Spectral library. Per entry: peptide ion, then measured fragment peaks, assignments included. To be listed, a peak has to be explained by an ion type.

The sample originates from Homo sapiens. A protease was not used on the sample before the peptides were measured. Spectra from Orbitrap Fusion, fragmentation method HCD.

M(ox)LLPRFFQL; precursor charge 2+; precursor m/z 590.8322
[86.10:245](imm. L/I) [120.08:228](imm. F) [132.10:66](y1)
[197.13:104](b2-CH4SO) [233.13:353](a2) [242.15:62](y2-H2O)
[243.13:51](y2-NH3) [254.16:42](PR internal) [260.16:32](y2)
[261.13:259](b2) [310.21:161](b3-CH4SO) [346.22:35](a3)
[374.21:392](b3) [525.28:300](b8 2+) [558.83:89](p-CH4SO 2+)
[581.82:41](p-H2O 2+) [582.32:113](p-NH3 2+) [676.36:116](PRFFQ internal)
[774.43:51](b6) [790.42:142](y6-NH3) [807.45:1000](y6)
[920.53:272](y7) [1033.61:39](y8) [1049.56:63](b8)
Match confidence: 99%

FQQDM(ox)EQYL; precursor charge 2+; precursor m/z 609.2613
[86.10:1000](imm. L/I) [120.08:277](imm. F) [132.10:258](y1)
[136.08:959](imm. Y) [276.13:141](b2) [295.17:442](y2)
[404.19:71](b3) [600.26:88](p-H2O 2+) [666.25:139](b5)
[795.30:133](b6) [906.33:79](b7-NH3) [923.35:725](b7)
[1086.42:263](b8)
Match confidence: 99%